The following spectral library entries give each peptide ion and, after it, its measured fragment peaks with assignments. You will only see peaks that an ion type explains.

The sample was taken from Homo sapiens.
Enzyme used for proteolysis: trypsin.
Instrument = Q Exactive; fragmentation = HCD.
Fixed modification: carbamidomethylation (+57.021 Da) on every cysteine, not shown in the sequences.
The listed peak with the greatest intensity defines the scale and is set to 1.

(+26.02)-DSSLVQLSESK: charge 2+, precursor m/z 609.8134
86.10/1.000 "L/I immonium"|88.04/0.040 "D immonium"|101.07/0.061 "Q immonium"
102.06/0.058 "E immonium"|129.10/0.298 "y1-H2O"|130.09/0.062 "y1-NH3"
142.05/0.048 "b1"|147.11/0.208 "y1"|173.13/0.090 "int. SL-CO"
183.11/0.054 "int. SL-H2O"|201.09/0.519 "a2"|201.12/0.063 "int. SL"
211.07/0.477 "b2-H2O"|216.13/0.052 "y2-H2O"|228.13/0.181 "int. VQ"
229.08/0.204 "b2"|234.15/0.350 "y2"|298.10/0.711 "b3-H2O"
316.11/0.291 "b3"|341.22/0.082 "int. LVQ"|345.18/0.058 "y3-H2O"
411.19/0.159 "b4-H2O"|429.20/0.058 "b4"|432.21/0.058 "y4-H2O"
450.22/0.230 "y4"|563.30/0.177 "y5"|673.35/0.095 "y6-H2O"
674.34/0.258 "y6-NH3"|691.36/0.097 "y6"|790.43/0.348 "y7"
903.52/0.110 "y8"
Confidence: 90%

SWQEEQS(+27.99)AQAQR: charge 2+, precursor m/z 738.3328
102.06/0.039 "E immonium"|159.09/0.257 "W immonium"|175.12/0.406 "y1"
200.10/0.081 "int. AQ"|230.12/0.123 "int. QE-CO"|240.10/0.194 "int. QE-H2O"
246.13/1.000 "a2"|258.11/0.320 "int. QE"|274.12/0.586 "b2"
286.15/0.049 "y2-NH3"|303.18/0.154 "y2"|315.15/0.075 "int. WQ"
357.19/0.043 "y3-NH3"|369.14/0.123 "int. QEE-H2O"|374.22/0.296 "y3"
387.15/0.130 "int. QEE"|402.18/0.104 "b3"|485.25/0.085 "y4-NH3"
502.28/0.212 "y4"|573.31/0.153 "y5"|592.77/0.264 "y10-H2O++"
671.32/0.042 "y6-NH3"|688.34/0.499 "y6"|799.37/0.105 "y7-NH3"
816.40/0.404 "y7"|927.43/0.122 "y8-H2O"|945.44/0.533 "y8"
1056.47/0.043 "y9-H2O"|1057.45/0.102 "y9-NH3"|1074.49/0.607 "y9"
1202.55/0.225 "y10"
Confidence: 90%

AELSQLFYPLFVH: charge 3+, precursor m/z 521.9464
110.07/0.249 "H immonium"|120.08/0.863 "F immonium"|136.08/1.000 "Y immonium"
156.08/0.754 "y1"|173.09/0.228 "a2"|183.15/0.270 "int. PL-CO"
201.09/0.243 "b2"|201.12/0.038 "int. LS"|211.14/0.580 "int. PL"
216.10/0.177 "int. SQ"|255.15/0.277 "y2"|261.16/0.051 "int. LF"
306.68/0.213 "y5++"|314.17/0.086 "b3"|329.18/0.177 "int. LSQ"
358.21/0.464 "int. PLF"|402.22/0.208 "y3"|457.28/0.162 "int. PLFV"
515.30/0.063 "y4"|612.35/0.252 "y5"
Confidence: 99%